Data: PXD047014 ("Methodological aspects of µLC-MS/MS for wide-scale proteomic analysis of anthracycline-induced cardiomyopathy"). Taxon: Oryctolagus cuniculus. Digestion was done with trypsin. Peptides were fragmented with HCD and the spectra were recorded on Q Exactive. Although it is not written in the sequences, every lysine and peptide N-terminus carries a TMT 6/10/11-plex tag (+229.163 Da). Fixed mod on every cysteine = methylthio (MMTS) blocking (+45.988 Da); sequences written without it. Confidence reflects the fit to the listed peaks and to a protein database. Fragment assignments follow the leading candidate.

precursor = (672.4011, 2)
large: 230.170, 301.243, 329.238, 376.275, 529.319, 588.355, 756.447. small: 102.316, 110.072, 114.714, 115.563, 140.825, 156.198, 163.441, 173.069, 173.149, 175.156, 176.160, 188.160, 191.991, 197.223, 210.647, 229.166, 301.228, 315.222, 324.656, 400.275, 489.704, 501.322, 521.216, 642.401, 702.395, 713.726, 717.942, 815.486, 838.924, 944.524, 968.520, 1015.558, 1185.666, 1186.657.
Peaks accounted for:
whole tag	230.170
a1	301.243
b1	329.238
y1	376.275
b2	400.275
a3	501.322
b3	529.319
y3	588.355
b4	642.401
y4	702.395
b5	756.447
y5	815.486
y6	944.524
b7	968.520
y7	1015.558
Best candidate: VAELNPDK
Estimated confidence: almost certain
Modified residues: only the fixed ones | Chemical formula: C54[13C]8H104N12[15N]2O18 | Calculated monoisotopic mass: 1342.7862 Da | Precursor mass error: +1.1 ppm | Intensity explained: 77% | Backbone bonds with an ion: 6 of 7 | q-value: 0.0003 | Protein match: Sulfide:quinone oxidoreductase, mitochondrial (SQOR, A0A5F9C3S9) | Measured neutral mass: 1342.788 Da | Residues whose order the peaks leave open: P6-D7